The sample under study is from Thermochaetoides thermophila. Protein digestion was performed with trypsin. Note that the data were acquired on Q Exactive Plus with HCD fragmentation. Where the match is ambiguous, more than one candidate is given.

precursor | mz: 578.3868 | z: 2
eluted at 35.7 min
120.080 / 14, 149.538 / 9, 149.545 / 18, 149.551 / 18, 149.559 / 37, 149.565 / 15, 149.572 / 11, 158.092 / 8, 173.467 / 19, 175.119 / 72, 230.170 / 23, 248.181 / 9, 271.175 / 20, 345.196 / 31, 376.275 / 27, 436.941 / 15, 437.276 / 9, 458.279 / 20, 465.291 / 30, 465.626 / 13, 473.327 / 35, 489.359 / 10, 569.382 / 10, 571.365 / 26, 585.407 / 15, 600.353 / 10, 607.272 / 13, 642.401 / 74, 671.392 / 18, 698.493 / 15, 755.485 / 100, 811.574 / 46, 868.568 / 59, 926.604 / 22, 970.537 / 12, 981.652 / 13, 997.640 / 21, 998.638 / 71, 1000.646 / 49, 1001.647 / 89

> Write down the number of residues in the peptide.
8 residues.

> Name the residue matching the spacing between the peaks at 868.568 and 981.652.
The gap equals 113.084 and corresponds to leucine or isoleucine (L/I), which has a residue mass of 113.084.

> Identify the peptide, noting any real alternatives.
[TMT6plex]-N[Deamidated]LIALLLR
Probability correct: 99%
Competing matches: n/a

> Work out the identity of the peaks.
755.485 b5 | 642.401 b4 | 175.119 y1 | 868.568 b6 | 811.574 y7 | 345.196 b1 | 571.365 b3 | 230.170 whole tag | 458.279 b2 | 271.175 y2-NH3 | 585.407 y5 | 698.493 y6 | 981.652 b7 | 569.382 p-H2O²⁺ | 158.092 y1-NH3

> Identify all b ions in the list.
b1, b2, b3, b4, b5, b6 and b7.